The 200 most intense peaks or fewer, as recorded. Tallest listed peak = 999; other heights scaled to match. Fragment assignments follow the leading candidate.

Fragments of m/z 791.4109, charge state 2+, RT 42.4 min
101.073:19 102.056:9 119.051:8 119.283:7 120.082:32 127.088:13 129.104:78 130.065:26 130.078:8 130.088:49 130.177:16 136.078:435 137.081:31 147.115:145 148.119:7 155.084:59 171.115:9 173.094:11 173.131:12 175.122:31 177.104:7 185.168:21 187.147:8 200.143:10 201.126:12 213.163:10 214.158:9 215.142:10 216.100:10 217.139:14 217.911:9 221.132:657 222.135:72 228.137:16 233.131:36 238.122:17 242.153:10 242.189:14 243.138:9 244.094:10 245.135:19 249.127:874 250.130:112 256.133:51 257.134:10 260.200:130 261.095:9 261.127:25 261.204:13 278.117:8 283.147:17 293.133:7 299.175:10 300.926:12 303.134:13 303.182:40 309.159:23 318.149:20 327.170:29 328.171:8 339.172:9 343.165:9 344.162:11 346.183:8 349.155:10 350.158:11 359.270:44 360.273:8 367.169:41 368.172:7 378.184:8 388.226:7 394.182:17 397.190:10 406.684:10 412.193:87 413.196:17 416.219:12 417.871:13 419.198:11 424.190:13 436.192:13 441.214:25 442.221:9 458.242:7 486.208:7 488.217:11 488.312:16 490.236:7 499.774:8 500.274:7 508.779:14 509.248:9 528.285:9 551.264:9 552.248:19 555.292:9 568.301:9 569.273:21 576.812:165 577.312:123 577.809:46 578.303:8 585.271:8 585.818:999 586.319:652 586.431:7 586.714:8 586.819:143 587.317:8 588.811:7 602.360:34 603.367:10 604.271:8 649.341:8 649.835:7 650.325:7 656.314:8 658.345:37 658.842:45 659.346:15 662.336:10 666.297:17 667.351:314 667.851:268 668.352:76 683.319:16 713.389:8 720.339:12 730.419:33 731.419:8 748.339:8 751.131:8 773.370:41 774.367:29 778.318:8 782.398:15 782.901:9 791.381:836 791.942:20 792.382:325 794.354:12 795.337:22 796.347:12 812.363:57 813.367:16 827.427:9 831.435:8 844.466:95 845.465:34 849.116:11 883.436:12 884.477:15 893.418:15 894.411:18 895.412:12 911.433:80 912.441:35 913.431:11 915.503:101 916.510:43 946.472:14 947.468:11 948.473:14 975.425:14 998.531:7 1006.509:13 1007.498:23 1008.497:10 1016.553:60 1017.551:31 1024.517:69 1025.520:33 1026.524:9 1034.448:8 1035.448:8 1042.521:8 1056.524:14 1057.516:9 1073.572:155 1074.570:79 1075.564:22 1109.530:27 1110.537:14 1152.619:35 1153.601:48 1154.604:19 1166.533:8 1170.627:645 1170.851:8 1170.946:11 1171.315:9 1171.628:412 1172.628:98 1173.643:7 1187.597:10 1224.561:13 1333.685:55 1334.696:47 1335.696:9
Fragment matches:
147.115 y1
260.200 y2
359.270 y3
488.312 y4
602.360 y5
730.419 y6
844.466 y7
915.503 y8
1016.553 y9
508.779 y9++
1073.572 y10
1170.627 y11
585.818 y11++
1333.685 y12
667.351 y12++
249.127 b2
412.193 b3
509.248 b4
129.104 y1-H2O
130.088 y1-NH3
242.189 y2-H2O
713.389 y6-NH3
499.774 y9-H2O++
528.285 y10-H2O++
1152.619 y11-H2O
1153.601 y11-NH3
576.812 y11-H2O++
658.345 y12-H2O++
658.842 y12-NH3++
394.182 b3-H2O
720.339 b7-H2O
221.132 a2
782.398 p-H2O++
127.088 int PG-CO
155.084 int PG
173.094 int TA
185.168 int VL-CO
213.163 int VL
216.100 int NE-CO
233.131 int YP-CO
238.122 int PGT-H2O
244.094 int NE
256.133 int PGT
261.127 int YP
318.149 int YPG
327.170 int PGTA
343.165 int NEV
344.162 int GTAN
419.198 int YPGT
441.214 int PGTAN
569.273 int PGTANQ
101.073 Q immonium
102.056 E immonium
120.082 F immonium
136.078 Y immonium
137.081 Y immonium isotope
148.119 y1 isotope
222.135 a2 isotope
250.130 b2 isotope
257.134 int PGT isotope
261.204 y2 isotope
328.171 int PGTA isotope
360.273 y3 isotope
413.196 b3 isotope
442.221 int PGTAN isotope
500.274 y9-H2O++ isotope
577.312 y11-H2O++ isotope
577.809 y11-H2O++ 2nd isotope
586.319 y11++ isotope
586.819 y11++ 2nd isotope
587.317 y11++ 3rd isotope
603.367 y5 isotope
659.346 y12-NH3++ isotope
667.851 y12++ isotope
668.352 y12++ 2nd isotope
731.419 y6 isotope
782.901 p-H2O++ isotope
845.465 y7 isotope
916.510 y8 isotope
1017.551 y9 isotope
1074.570 y10 isotope
1075.564 y10 2nd isotope
1154.604 y11-NH3 isotope
1334.696 y12 isotope
1335.696 y12 2nd isotope
Best candidate: TFYPGTANQNEVLK 99%
Elemental formula: C71H108N18O23
Bonds covered: 12 of 13
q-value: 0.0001
Protein's organism: Carnobacterium maltaromaticum
Neutral mass: 1580.807 Da

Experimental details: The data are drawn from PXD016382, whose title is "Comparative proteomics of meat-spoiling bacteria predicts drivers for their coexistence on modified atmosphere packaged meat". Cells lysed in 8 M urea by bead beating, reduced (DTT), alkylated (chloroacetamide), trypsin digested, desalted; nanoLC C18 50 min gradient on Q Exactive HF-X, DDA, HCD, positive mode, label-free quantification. The sample: material: bacterial cells; medium: meat simulation medium; time: exponential growth phase. Enzymatic digestion was performed using trypsin. MS2 spectra: HCD, acquired on Q Exactive HF-X.